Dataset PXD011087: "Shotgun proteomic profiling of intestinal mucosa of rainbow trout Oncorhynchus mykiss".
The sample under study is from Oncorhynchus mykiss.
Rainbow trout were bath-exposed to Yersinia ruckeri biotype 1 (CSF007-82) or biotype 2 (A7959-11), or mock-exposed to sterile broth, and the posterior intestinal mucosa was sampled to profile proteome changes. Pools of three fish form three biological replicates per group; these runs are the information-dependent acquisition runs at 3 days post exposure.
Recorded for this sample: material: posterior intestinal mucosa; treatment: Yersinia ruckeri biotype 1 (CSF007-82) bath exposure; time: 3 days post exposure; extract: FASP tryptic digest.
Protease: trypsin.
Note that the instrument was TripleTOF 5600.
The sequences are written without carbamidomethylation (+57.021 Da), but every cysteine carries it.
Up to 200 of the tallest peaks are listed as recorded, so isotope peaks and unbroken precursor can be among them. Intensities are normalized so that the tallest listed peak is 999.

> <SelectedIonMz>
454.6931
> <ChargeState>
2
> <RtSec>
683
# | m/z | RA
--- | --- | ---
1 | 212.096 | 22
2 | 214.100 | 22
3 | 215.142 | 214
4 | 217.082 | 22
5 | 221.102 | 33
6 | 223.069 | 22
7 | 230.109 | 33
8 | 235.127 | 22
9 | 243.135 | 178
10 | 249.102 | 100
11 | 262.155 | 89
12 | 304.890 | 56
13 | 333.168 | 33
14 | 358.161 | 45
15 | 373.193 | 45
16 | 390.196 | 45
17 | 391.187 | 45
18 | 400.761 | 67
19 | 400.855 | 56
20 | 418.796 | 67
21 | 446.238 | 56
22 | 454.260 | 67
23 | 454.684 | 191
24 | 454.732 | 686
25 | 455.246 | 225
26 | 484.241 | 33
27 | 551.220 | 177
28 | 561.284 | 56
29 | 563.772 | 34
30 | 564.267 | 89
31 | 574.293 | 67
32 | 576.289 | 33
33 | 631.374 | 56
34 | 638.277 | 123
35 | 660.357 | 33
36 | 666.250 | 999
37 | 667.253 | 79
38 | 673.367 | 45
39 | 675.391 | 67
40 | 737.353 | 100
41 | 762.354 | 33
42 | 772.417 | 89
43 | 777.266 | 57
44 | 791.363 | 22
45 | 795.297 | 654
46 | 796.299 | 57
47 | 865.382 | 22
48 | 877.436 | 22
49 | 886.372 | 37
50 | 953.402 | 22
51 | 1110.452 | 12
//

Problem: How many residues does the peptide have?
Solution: The peptide is 7 residues long.

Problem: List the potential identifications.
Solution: LEDCESR (0.99)

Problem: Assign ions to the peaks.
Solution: y2 +SR (262.155); y3 +E (391.187); y4 +C (551.220); y5 +D (666.250); y6 +E (795.297); b2 +LE (243.135); b3 +D (358.161); a2 (215.142); int ES (217.082); y5 iso1 (667.253); y6 iso1 (796.299)